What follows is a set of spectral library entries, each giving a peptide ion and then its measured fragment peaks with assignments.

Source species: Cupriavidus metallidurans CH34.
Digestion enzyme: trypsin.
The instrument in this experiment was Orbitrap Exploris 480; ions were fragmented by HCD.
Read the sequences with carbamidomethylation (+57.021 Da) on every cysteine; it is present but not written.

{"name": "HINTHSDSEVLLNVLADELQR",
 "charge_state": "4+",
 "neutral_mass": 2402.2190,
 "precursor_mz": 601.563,
 "mass_to_charge": [560.7540, 731.3669, 511.2199, 617.2958, 844.4520, 660.3304, 545.3041, 546.7565, 502.2142, 1120.5022, 175.1187, 1021.4322, 416.2611, 673.8387, 246.1558, 228.1338, 603.2984, 1233.5841, 497.2212, 730.8593, 186.1232, 943.5193, 551.7479, 446.6988, 286.1504, 223.1556, 251.1499, 1057.5605, 403.1820, 303.1767, 183.1489, 316.1131, 341.2185, 608.2883, 213.1590, 227.1751, 992.5199, 199.1799, 185.1642, 805.3544, 245.0757, 282.1806, 187.0704, 211.1434, 780.3938, 429.1942, 185.1291, 527.2876, 731.8464, 1003.4153, 214.1185, 714.3428, 437.6917, 983.4435, 643.3047, 604.2925, 870.3585, 399.2324, 708.3549, 242.1509, 537.7535, 269.1238, 713.3577, 169.0969],
 "relInt": [100, 71, 68, 42, 41, 28, 23, 18, 16, 14, 14, 11, 10, 9, 9, 8, 8, 7, 7, 7, 6, 6, 6, 5, 5, 5, 5, 5, 5, 4, 4, 4, 4, 3, 3, 3, 3, 3, 3, 3, 3, 3, 3, 3, 3, 3, 2, 2, 2, 2, 2, 2, 2, 2, 2, 2, 2, 2, 2, 2, 2, 2, 2, 2],
 "assignment": ["b10^2", "y6", "b9^2", "b11^2", "y7", "y5", "y4", "", "b9-18^2", "b10", "y1", "b9", "y3", "b12^2", "", "int(IN)", "b5", "b11", "", "b13^2", "int(NV-28)", "y8", "b10-18^2", "b8^2", "y2-17", "a2", "b2", "y9", "b7^2", "y2", "", "int(ADE)", "int(LLN)", "b11-18^2", "int(VL)", "int(LL)", "", "int(LL-28)", "int(VL-28)", "b7", "int(DE)", "", "int(AD)", "", "b14^2", "int(LADE)", "int(LA)", "y4-18", "", "b9-18", "int(NV)", "y6-17", "b8-18^2", "", "y5-17", "", "", "y3-17", "", "int(LQ)", "", "b7^3", "y6-18", ""]}
Est. probability: 99%

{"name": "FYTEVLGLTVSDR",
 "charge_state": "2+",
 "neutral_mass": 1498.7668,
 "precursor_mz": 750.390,
 "mass_to_charge": [747.3960, 175.1190, 860.4933, 283.1421, 183.1481, 1088.5817, 171.1126, 300.1555, 1189.6351, 1087.5685, 722.5094, 1016.5400, 632.3334, 917.4692, 818.4018, 201.1235, 959.5464, 311.1375, 231.0977, 211.1438, 748.3893, 338.1826, 169.0970, 229.1182, 157.1337, 245.1854, 577.2921, 721.4933, 702.3759, 413.2027, 243.1333, 330.1660, 412.1898, 185.1292, 228.1342, 197.1287, 214.1182, 299.1344, 158.0926, 371.1903, 930.5012, 242.1524, 247.1084, 326.1694, 200.1404, 215.1388, 310.2118, 183.1117, 1031.4948, 204.1349, 1290.6200, 556.2576, 221.1283, 187.0728, 159.0766, 173.1295, 185.1633, 185.0933, 357.1736, 460.1769, 860.3137, 272.1621, 297.0757, 165.0854],
 "relInt": [100, 75, 71, 66, 54, 47, 47, 42, 41, 38, 36, 34, 34, 31, 30, 30, 30, 30, 25, 25, 24, 23, 20, 20, 18, 18, 17, 17, 16, 16, 16, 15, 15, 15, 14, 14, 14, 14, 13, 12, 12, 12, 12, 11, 11, 11, 11, 11, 11, 10, 10, 10, 9, 9, 9, 9, 9, 9, 9, 9, 8, 8, 8, 8],
 "assignment": ["y7", "y1", "", "a2", "", "y10", "", "", "y11", "", "", "", "", "", "", "", "y9", "b2", "", "", "", "", "", "", "", "", "y5", "", "", "", "", "int(TEV)", "b3", "", "", "", "", "", "y1-17", "", "", "", "", "", "", "", "", "", "", "", "", "", "", "", "", "", "", "", "", "", "", "", "", ""]}
Est. probability: 99%